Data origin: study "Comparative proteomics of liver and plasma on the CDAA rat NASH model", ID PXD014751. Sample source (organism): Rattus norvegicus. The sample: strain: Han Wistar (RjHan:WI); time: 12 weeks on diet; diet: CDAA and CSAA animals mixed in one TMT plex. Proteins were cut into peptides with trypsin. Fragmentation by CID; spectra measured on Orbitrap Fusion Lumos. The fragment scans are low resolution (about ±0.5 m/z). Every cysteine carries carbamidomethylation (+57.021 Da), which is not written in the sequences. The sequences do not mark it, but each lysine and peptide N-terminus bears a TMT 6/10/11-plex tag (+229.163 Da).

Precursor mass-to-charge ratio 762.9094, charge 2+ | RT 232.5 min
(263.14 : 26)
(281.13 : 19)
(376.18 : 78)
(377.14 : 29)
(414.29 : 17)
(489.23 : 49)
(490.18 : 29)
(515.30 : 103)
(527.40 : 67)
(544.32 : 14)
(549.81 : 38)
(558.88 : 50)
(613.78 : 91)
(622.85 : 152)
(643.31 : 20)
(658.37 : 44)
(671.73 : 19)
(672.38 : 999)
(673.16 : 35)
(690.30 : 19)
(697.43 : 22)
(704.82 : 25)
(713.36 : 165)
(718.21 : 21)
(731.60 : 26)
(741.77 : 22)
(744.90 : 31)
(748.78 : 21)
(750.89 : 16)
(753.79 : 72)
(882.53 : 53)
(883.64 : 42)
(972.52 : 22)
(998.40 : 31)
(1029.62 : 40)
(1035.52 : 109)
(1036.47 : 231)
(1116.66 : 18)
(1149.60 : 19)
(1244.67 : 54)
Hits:
- IALPEEFSQVY (0.90)
Calculated monoisotopic mass: 1523.8075 Da
Precursor mass error: -2.1 ppm
Matched intensity: 12%
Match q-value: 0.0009
Residues the ladder does not order: I1-A2, P4-E6, V10-Y11
Fragment annotation:
263.14 y2-H2O
281.13 y2
414.29 b2
527.40 b3
643.31 y5
882.53 b6
998.40 y8
1029.62 b7
1116.66 b8
1244.67 b9